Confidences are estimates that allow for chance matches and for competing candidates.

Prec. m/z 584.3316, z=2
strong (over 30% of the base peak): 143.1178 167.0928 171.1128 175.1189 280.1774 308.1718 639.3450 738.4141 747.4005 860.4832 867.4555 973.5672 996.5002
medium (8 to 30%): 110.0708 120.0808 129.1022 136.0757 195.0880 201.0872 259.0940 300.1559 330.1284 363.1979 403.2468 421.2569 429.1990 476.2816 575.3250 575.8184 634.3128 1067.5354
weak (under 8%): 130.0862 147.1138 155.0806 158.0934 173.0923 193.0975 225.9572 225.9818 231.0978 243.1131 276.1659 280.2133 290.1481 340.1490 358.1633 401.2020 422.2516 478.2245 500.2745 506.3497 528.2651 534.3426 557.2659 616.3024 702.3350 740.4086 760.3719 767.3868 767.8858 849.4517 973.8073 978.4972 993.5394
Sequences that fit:
1. H(+57.02)LLIGVTSDR [likely]
2. (+57.02)-HLLIGVTSDR [unlikely]
Neutral mass: 1166.649 Da
Peak identities, assuming the first: 175.12 y1 | 290.15 y2 | 478.22 y4 | 634.31 y6 | 747.40 y7 | 860.48 y8 | 973.57 y9 | 308.17 b2 | 421.26 b3 | 534.34 b4 | 993.54 b9 | 158.09 y1-NH3 | 616.30 y6-H2O | 403.25 b3-H2O | 167.09 a1 | 280.18 a2 | 575.33 precursor-H2O++ | 575.82 precursor-NH3++ | 143.12 int IG-CO | 171.11 int IG | 110.07 H immonium

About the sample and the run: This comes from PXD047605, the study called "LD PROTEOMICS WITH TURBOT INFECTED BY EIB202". Organism of origin: Scophthalmus maximus. Recorded for this sample: material: liver lipid droplets; time: 48 hours post-injection; treatment: PBS injection (control). Digested with trypsin. Instrument and fragmentation method: Q Exactive HF, HCD.